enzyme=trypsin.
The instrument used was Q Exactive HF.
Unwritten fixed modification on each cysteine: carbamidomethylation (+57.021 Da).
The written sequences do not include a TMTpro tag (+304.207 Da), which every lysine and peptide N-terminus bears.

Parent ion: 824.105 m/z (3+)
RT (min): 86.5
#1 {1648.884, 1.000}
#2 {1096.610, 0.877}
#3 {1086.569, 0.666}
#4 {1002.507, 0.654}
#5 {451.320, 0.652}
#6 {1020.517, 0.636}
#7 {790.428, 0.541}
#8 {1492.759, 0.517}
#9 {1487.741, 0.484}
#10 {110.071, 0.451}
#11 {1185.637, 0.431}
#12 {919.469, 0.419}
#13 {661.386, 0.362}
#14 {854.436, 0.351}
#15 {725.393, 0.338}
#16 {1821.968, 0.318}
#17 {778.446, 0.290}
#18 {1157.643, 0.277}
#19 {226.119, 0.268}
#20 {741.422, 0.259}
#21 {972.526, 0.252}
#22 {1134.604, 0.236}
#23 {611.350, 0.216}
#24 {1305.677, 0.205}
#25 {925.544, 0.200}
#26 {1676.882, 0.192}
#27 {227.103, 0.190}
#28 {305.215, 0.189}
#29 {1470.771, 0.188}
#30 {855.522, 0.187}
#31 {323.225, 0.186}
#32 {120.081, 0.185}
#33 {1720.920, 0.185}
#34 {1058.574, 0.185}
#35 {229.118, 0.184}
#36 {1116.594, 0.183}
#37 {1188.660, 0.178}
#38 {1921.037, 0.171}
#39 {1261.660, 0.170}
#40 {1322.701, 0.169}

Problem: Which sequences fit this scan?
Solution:
1. ENLEETLQLEIENCK (high)

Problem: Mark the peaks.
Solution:
- b6-H2O, 1002.51
- y1, 451.32
- b6, 1020.52
- b4, 790.43
- b5, 919.47
- b3, 661.39
- y4, 854.44
- y3, 725.39
- y2, 611.35
- whole tag, 305.22
- b8, 1261.66

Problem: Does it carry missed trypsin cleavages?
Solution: Zero.

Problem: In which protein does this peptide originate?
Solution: Rab GTPase-binding effector protein 1 (Rabep1, O35550), residues 721 to 735.

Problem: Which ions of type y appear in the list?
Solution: y1, y2, y3 and y4.